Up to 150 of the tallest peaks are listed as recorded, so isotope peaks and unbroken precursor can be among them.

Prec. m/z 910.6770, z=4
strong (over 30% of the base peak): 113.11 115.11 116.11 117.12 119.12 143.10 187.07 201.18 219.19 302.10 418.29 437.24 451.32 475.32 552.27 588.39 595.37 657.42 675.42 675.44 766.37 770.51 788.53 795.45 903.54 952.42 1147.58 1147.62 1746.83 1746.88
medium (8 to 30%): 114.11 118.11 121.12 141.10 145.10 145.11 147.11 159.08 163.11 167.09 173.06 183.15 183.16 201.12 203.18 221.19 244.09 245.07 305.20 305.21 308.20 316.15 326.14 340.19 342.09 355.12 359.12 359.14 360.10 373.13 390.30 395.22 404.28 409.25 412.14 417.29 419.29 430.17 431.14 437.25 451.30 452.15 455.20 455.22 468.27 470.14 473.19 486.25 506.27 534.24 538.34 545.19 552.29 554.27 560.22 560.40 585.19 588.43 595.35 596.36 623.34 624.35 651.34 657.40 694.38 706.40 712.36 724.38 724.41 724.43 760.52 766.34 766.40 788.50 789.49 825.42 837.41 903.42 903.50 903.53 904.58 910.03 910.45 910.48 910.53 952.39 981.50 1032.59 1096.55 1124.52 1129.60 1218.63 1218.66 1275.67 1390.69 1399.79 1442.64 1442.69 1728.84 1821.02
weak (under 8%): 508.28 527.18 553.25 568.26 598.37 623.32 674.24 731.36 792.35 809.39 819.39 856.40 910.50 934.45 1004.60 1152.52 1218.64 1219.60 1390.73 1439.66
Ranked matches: {"[iTRAQ8plex]-LGLSIDEDAGDADADMPPLEDVDADAEGSK[iTRAQ8plex]": "99%"}
Mods: an iTRAQ 8-plex tag on the N-terminus and an iTRAQ 8-plex tag on K30 | Chemical formula: C138[13C]14H243N37[15N]2O61S | Precursor mass error: -12.5 ppm | Matched intensity: 50% | Measured neutral mass: 3638.679 Da | Residues the ladder does not order: A12-M16, P18-L19, E20-V22, A24-D25
Explained peaks:
  451.32 y1
  538.34 y2
  595.37 y3
  724.41 y4
  795.45 y5
  981.50 y7
  1096.55 y8
  1439.66 y11
  825.42 y13²⁺
  1746.88 y14
  418.29 b1
  475.32 b2
  588.39 b3
  675.44 b4
  788.53 b5
  903.54 b6
  1032.59 b7
  1147.62 b8
  1218.66 b9
  1275.67 b10
  1390.69 b11
  706.40 y4-H2O
  1728.84 y14-H2O
  657.42 b4-H2O
  770.51 b5-H2O
  1129.60 b8-H2O
  390.30 a1
  560.40 a3
  760.52 a5
  1004.60 a7
  244.09 internal-DAG
  302.10 internal-DAD
  308.20 internal-PPL
  342.09 internal-DED-H2O
  359.12 internal-DAGD
  360.10 internal-DED
  373.13 internal-EDAG
  431.14 internal-DEDA
  437.24 internal-PPLE
  473.19 internal-IDED
  552.27 internal-PPLED
  305.21 intact tag
  113.11 reporter
  114.11 reporter
  115.11 reporter
  116.11 reporter
  117.12 reporter
  118.11 reporter
  119.12 reporter
  419.29 b1 isotope

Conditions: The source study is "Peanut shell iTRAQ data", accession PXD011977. Taxonomy: Arachis hypogaea. Sample conditions: run type: fraction series; material: shell; extract: high-pH reversed-phase peptide fraction; itraq channels: mixed treatment conditions. Digested with trypsin. Data were collected on TripleTOF 5600.